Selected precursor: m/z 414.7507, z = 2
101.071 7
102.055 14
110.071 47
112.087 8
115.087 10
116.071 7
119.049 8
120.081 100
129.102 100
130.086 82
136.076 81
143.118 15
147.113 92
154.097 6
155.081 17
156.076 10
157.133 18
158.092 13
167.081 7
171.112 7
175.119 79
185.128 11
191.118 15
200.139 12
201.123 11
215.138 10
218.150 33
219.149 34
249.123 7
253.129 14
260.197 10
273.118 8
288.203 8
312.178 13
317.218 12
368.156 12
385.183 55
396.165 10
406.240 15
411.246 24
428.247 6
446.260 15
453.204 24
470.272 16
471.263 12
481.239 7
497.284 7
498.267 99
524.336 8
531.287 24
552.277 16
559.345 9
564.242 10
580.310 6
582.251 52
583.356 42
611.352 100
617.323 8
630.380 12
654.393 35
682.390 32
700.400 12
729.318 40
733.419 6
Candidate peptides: {"IQQQLAK": "very weak, 30%", "another sequence or form": "moderate, 70%"}
Observed mass: 827.487 Da
Ion assignments: 101.071 = immonium Q | 129.102 = y1-H2O+ | 130.086 = y1-NH3+ | 147.113 = y1+ | 200.139 = y2-H2O+ | 201.123 = y2-NH3+ | 218.150 = y2+ | 385.183 = internal QQQ | 406.240 = precursor-NH3++ | 470.272 = a4+ | 481.239 = b4-NH3+ | 498.267 = b4+ | 583.356 = a5+ | 611.352 = b5+ | 654.393 = a6+ | 682.390 = b6+

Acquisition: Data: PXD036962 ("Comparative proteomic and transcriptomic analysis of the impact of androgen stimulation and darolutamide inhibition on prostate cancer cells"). Sample species: Homo sapiens. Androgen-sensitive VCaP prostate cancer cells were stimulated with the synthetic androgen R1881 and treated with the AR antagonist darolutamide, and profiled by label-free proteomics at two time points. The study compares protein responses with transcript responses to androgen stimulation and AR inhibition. Experimental condition: strain: VCaP; material: prostate cancer cell line. Cleavage enzyme: trypsin. Mass spectrometer: Q Exactive Plus. Fragmentation method: HCD.